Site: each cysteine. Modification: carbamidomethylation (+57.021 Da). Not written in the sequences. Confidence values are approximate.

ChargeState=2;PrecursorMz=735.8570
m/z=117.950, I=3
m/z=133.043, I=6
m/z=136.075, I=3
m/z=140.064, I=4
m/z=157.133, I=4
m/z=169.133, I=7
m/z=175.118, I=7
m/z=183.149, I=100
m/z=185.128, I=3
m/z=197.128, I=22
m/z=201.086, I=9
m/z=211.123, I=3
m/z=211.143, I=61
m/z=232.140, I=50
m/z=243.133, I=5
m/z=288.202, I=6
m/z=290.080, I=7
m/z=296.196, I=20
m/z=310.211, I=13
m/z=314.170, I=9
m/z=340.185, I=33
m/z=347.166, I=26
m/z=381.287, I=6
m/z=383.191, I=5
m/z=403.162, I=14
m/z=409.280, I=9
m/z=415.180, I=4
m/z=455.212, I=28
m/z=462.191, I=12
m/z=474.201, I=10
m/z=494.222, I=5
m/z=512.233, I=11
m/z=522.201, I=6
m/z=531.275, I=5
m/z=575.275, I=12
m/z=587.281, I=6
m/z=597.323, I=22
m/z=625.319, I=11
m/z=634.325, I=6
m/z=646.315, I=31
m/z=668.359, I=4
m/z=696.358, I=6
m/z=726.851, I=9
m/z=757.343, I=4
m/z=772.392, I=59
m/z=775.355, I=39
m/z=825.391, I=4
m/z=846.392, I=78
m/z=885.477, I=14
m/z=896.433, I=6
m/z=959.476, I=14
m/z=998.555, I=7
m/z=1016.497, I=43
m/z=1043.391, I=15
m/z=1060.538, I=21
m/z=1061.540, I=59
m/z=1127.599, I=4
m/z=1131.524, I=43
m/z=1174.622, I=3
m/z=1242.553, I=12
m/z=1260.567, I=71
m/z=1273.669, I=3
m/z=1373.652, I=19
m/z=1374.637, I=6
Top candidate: PLEDGLAEAIDDGR, near certain, 99%
Modifications: none | Mass error: -0.2 ppm | Intensity explained: 69% | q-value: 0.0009 | Precursor neutral mass: 1469.699 Da | Residues whose order the peaks leave open: none
Identified fragments:
m/z=117.950, I=3 = unassigned
m/z=133.043, I=6 = unassigned
m/z=136.075, I=3 = unassigned
m/z=140.064, I=4 = unassigned
m/z=157.133, I=4 = internal-LA-CO
m/z=169.133, I=7 = unassigned
m/z=175.118, I=7 = y1
m/z=183.149, I=100 = a2
m/z=185.128, I=3 = internal-LA
m/z=197.128, I=22 = unassigned
m/z=201.086, I=9 = internal-AE
m/z=211.123, I=3 = unassigned
m/z=211.143, I=61 = b2
m/z=232.140, I=50 = y2
m/z=243.133, I=5 = internal-LE
m/z=288.202, I=6 = unassigned
m/z=290.080, I=7 = unassigned
m/z=296.196, I=20 = unassigned
m/z=310.211, I=13 = unassigned
m/z=314.170, I=9 = internal-LAE
m/z=340.185, I=33 = b3
m/z=347.166, I=26 = y3
m/z=381.287, I=6 = unassigned
m/z=383.191, I=5 = unassigned
m/z=403.162, I=14 = unassigned
m/z=409.280, I=9 = unassigned
m/z=415.180, I=4 = internal-LEDG
m/z=455.212, I=28 = b4
m/z=462.191, I=12 = y4
m/z=474.201, I=10 = unassigned
m/z=494.222, I=5 = b5-H2O
m/z=512.233, I=11 = b5
m/z=522.201, I=6 = unassigned
m/z=531.275, I=5 = unassigned
m/z=575.275, I=12 = y5
m/z=587.281, I=6 = unassigned
m/z=597.323, I=22 = a6
m/z=625.319, I=11 = b6
m/z=634.325, I=6 = unassigned
m/z=646.315, I=31 = y6
m/z=668.359, I=4 = a7
m/z=696.358, I=6 = b7
m/z=726.851, I=9 = precursor-H2O(2+)
m/z=757.343, I=4 = y7-H2O
m/z=772.392, I=59 = unassigned
m/z=775.355, I=39 = y7
m/z=825.391, I=4 = b8
m/z=846.392, I=78 = y8
m/z=885.477, I=14 = unassigned
m/z=896.433, I=6 = b9
m/z=959.476, I=14 = y9
m/z=998.555, I=7 = unassigned
m/z=1016.497, I=43 = y10
m/z=1043.391, I=15 = unassigned
m/z=1060.538, I=21 = unassigned
m/z=1061.540, I=59 = unassigned
m/z=1127.599, I=4 = unassigned
m/z=1131.524, I=43 = y11
m/z=1174.622, I=3 = unassigned
m/z=1242.553, I=12 = y12-H2O
m/z=1260.567, I=71 = y12
m/z=1273.669, I=3 = unassigned
m/z=1373.652, I=19 = y13
m/z=1374.637, I=6 = unassigned

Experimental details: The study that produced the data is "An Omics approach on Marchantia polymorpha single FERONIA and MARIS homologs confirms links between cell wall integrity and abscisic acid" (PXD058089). Organism of origin: Marchantia polymorpha. Experimental condition: run type: fraction series; material: thallus with rhizoids; pooled conditions: Tak-1, Tak-2, Mpfer-1, Mpmri-1; extract: strong cation exchange fractionation; fraction: SCX fraction 6. Proteins were cut into peptides with trypsin. Fragmentation: HCD; instrument: Q Exactive Plus.